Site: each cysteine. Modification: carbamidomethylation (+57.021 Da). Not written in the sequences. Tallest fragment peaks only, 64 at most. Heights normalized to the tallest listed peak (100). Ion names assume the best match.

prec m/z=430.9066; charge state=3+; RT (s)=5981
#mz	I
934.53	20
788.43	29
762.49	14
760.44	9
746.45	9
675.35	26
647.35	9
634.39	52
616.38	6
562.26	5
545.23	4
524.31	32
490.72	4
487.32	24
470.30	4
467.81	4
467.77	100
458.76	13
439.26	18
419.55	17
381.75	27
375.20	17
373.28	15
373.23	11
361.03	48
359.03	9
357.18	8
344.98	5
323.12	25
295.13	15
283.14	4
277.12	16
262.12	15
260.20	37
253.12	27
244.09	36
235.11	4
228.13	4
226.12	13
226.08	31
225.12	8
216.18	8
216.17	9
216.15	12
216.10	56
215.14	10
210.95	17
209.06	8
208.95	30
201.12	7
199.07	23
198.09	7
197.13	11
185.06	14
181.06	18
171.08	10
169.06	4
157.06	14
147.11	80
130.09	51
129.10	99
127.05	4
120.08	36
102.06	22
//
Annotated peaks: y1+ +K at 147.11 | y2+ +L at 260.20 | y3+ +L at 373.28 | y4+ +N at 487.32 | y5+ +F at 634.39 | y6+ +K at 762.49 | y6++ at 381.75 | y7++ +D at 439.26 | y8+ +G at 934.53 | y8++ at 467.77 | y9++ +L at 524.31 | b2+ +NE at 244.09 | b3+ +L at 357.18 | y1-H2O+ at 129.10 | y1-NH3+ at 130.09 | y4-NH3+ at 470.30 | y6-NH3++ at 373.23 | y8-H2O++ at 458.76 | b2-H2O+ at 226.08 | a2+ at 216.10 | int NL at 228.13 | int FN at 262.12 | int FNL at 375.20 | immonium E at 102.06 | immonium F at 120.08
What it could be:
- NELGDKFNLLK (0.99)
PTMs: none; Elemental formula: C58H95N15O18; Theoretical neutral mass: 1289.6980 Da; Precursor error: +0.0 ppm; Bond coverage: 9 of 10; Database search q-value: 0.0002; Source protein: Lysine--tRNA ligase (lysS, B9L9J2); Residues whose order the peaks leave open: N1-E2

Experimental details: Organism(s): Nautilia sp. PV-1. Recorded for this sample: strain: PV-1; material: cells; genome: NZ_CP026530. Enzymatic digestion was performed using trypsin. The spectra were recorded on Q Exactive HF.